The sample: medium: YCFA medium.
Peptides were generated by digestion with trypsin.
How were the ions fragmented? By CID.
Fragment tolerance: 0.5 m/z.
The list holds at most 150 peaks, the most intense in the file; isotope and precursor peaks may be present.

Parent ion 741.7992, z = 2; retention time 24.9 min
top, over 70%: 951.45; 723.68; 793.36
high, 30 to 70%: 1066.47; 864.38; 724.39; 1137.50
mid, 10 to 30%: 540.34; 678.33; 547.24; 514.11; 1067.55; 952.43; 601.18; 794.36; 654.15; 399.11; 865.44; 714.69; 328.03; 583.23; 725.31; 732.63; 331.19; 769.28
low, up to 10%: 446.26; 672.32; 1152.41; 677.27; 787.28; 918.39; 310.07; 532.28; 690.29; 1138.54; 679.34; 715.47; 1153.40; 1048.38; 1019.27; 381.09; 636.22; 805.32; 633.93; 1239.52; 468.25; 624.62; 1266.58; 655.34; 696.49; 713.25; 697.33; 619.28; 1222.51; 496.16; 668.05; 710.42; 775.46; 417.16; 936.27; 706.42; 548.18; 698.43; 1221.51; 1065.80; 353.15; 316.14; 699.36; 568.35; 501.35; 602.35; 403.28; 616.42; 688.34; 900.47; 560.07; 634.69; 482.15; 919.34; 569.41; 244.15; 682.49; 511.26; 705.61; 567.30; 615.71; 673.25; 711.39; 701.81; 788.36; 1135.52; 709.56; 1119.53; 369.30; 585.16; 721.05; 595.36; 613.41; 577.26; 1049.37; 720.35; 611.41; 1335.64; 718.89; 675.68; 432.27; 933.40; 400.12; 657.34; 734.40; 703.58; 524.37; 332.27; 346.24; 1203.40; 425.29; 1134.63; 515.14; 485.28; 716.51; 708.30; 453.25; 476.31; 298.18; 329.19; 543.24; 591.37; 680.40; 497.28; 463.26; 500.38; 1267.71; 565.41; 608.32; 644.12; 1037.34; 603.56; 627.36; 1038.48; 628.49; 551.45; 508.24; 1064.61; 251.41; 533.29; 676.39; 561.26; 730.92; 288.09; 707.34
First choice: ESEADSADMTDSPK
Certainty: 99%
PTMs: none
Calculated monoisotopic mass: 1481.5828 Da
Precursor error: +0.7 ppm
Intensity explained: 59%
Bond coverage: 12 of 13
Protein: Oxygen-independent coproporphyrinogen-3 oxidase (SAMN02745229_01755, A0A1M5YV02)
Residues: 80-93
Organism: Butyrivibrio fibrisolvens
Residues the ladder does not order: P13-K14
Annotation: y2 (244.15) | b3-H2O (328.03) | y3 (331.19) | b4-H2O (399.11) | b4-H2O isotope (400.12) | b4 (417.16) | y4 (446.26) | b5-H2O (514.11) | b5-H2O isotope (515.14) | b5 (532.28) | b5 isotope (533.29) | y5 (547.24) | y5 isotope (548.18) | b6-H2O (601.18) | b6-H2O isotope (602.35) | b6 (619.28) | b7-H2O (672.32) | b7-H2O isotope (673.25) | y13++ (677.27) | y6 (678.33) | y6 isotope (679.34) | b7 (690.29) | p-H2O++ (732.63) | b8-H2O (787.28) | b8-H2O isotope (788.36) | y7 (793.36) | y7 isotope (794.36) | b8 (805.32) | y8 (864.38) | y8 isotope (865.44) | b9-H2O (918.39) | b9-H2O isotope (919.34) | y9-H2O (933.40) | b9 (936.27) | y9 (951.45) | y9 isotope (952.43) | y10 (1066.47) | y10 isotope (1067.55) | y11-H2O (1119.53) | y11 (1137.50) | y11 isotope (1138.54) | b11 (1152.41) | b11 isotope (1153.40) | b12-H2O (1221.51) | b12 (1239.52) | y12 (1266.58) | y12 isotope (1267.71) | y13-H2O (1335.64)